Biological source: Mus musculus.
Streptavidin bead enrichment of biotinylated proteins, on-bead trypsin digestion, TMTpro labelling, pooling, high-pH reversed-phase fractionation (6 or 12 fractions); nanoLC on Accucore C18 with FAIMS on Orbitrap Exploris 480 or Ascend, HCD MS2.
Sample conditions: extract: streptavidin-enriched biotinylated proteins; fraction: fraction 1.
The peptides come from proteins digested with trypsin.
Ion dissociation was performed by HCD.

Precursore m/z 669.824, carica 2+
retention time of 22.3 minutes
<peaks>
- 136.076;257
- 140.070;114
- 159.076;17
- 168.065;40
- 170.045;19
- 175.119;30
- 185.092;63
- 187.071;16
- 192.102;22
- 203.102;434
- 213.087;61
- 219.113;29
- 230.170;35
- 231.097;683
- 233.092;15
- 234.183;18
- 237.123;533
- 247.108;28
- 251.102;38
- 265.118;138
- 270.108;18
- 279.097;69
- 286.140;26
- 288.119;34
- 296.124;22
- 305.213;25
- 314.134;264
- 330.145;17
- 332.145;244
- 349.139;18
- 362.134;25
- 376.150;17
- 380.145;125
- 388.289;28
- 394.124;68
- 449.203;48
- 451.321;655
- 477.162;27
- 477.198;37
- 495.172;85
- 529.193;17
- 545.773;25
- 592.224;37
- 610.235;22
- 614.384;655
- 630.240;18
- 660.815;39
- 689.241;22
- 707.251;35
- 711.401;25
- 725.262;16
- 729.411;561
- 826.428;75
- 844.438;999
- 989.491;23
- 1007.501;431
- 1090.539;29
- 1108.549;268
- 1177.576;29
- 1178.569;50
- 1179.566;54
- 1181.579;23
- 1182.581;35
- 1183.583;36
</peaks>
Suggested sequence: TETYDDYK(+304.21)
Confidence: 99%
Modified residues: a TMTpro tag on K8
Elemental formula: C53[13C]7H88N10[15N]2O22
Matched intensity: 88%
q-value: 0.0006
From protein: Microtubule-associated protein 2 (Map2, P20357)
Taxon: Mus musculus
Peak annotations: immonium Y = 136.076, a2+ = 203.102, b2-H2O+ = 213.087, b2+ = 231.097, internal TY-CO = 237.123, internal TY-H2O = 247.108, internal YD-CO = 251.102, internal TY = 265.118, internal YD = 279.097, intact tag = 305.213, b3-H2O+ = 314.134, b3+ = 332.145, internal TYD-H2O = 362.134, internal TYD = 380.145, internal YDD = 394.124, y1+ = 451.321, b4-H2O+ = 477.198, internal TYDD = 495.172, y6-H2O++ = 545.773, b5-H2O+ = 592.224, b5+ = 610.235, y2+ = 614.384, prec-H2O++ = 660.815, b6-H2O+ = 707.251, y3-H2O+ = 711.401, b6+ = 725.262, y3+ = 729.411, y4-H2O+ = 826.428, y4+ = 844.438, y5-H2O+ = 989.491, y5+ = 1007.501, y6-H2O+ = 1090.539, y6+ = 1108.549